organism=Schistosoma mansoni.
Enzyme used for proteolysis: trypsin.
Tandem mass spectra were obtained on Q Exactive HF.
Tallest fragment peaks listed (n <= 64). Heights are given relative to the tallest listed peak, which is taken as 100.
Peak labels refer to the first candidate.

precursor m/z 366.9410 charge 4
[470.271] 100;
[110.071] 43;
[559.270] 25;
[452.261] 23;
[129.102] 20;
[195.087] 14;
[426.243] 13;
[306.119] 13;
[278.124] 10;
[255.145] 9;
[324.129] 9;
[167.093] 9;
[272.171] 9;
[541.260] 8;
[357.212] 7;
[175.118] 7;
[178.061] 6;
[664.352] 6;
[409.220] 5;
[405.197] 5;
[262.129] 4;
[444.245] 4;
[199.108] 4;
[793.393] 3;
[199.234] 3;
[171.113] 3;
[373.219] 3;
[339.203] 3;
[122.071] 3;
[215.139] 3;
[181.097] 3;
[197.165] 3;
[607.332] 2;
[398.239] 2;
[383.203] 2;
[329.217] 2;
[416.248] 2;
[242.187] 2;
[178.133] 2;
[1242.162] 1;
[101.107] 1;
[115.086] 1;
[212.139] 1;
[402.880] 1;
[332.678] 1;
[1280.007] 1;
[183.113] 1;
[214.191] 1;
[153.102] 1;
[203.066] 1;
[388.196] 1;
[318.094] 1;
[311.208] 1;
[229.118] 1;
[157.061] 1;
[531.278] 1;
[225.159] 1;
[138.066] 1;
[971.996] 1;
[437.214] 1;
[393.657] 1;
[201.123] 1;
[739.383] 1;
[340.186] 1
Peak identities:
175.12	y(1)
272.17	y(2)
373.22	y(3)
470.27	y(4)
607.33	y(5)
664.35	y(6)
332.68	y(6)++
793.39	y(7)
242.19	b(2)
357.21	b(3)
444.25	b(4)
559.27	b(5)
255.15	y(2)-NH3
452.26	y(4)-H2O
388.20	y(7)-H2O++
225.16	b(2)-NH3
339.20	b(3)-H2O
340.19	b(3)-NH3
541.26	b(5)-H2O
101.11	a(1)
214.19	a(2)
329.22	a(3)
416.25	a(4)
531.28	a(5)
167.09	int(GH-CO)
171.11	int(PT-CO)
181.10	int(PT-H2O)
195.09	int(GH)
199.11	int(PT)
201.12	int(ID-CO)
203.07	int(DS)
229.12	int(ID)
306.12	int(EGH-H2O)
318.09	int(DSD)
324.13	int(EGH)
437.21	int(LEGH)
110.07	Imm-H
Interpretation: KIDSDLEGHPTPR (confident)
Modifications: none
Formula: C62H101N19O22
Calculated mass: 1463.7369 Da
Matched intensity: 77%
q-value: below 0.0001
Observed mass: 1463.735 Da
Order not fixed by the main ion series: K1-I2